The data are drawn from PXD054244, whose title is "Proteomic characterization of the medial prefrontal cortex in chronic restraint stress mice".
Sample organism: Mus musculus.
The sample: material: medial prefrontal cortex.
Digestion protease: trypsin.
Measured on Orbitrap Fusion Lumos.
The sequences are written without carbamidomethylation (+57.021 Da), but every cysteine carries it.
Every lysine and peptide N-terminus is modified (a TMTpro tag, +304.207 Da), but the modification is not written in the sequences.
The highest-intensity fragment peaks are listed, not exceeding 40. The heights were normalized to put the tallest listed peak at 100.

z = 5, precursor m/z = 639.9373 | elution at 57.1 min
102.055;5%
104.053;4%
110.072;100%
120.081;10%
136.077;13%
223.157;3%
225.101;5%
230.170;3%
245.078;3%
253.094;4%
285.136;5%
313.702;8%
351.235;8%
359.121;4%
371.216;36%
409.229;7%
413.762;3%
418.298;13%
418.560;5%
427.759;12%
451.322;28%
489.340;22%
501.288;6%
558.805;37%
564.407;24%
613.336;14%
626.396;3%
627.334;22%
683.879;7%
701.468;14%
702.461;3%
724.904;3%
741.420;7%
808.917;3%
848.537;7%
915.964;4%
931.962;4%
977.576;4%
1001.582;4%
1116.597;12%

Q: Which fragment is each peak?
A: 102.055 = E immonium | 104.053 = M immonium | 110.072 = H immonium | 120.081 = F immonium | 136.077 = Y immonium | 225.101 = int(HD-CO) | 245.078 = int(DE) | 253.094 = int(HD) | 285.136 = int(FH) | 313.702 = b3²⁺ | 351.235 = y3²⁺ | 359.121 = int(DEN) | 371.216 = b4²⁺ | 418.298 = b1 | 418.560 = b8³⁺ | 427.759 = b5²⁺ | 451.322 = y1 | 489.340 = b2 | 501.288 = b6²⁺ | 558.805 = b7²⁺ | 564.407 = y2 | 626.396 = b3 | 627.334 = b8²⁺ | 683.879 = b9²⁺ | 701.468 = y3 | 741.420 = b4 | 808.917 = b11²⁺ | 848.537 = y4 | 931.962 = b13²⁺ | 977.576 = y5 | 1001.582 = b6 | 1116.597 = b7

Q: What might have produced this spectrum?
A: IAHDIFDHIYSMDENLEFHIK
Match confidence: 99%
Other possibilities: none close

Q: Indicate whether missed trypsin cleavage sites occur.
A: Missed sites: 0.

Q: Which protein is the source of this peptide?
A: Kinesin heavy chain isoform 5C (Kif5c, P28738), residues 112 to 132; it is shared, with other genes numbering 2.

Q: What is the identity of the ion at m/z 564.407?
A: At m/z 564.407: y2, corresponding to the last 2 residues (IK), charge 1+.

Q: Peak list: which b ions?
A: b1, b2, b3, b4, b5, b6, b7, b8, b9, b11 and b13.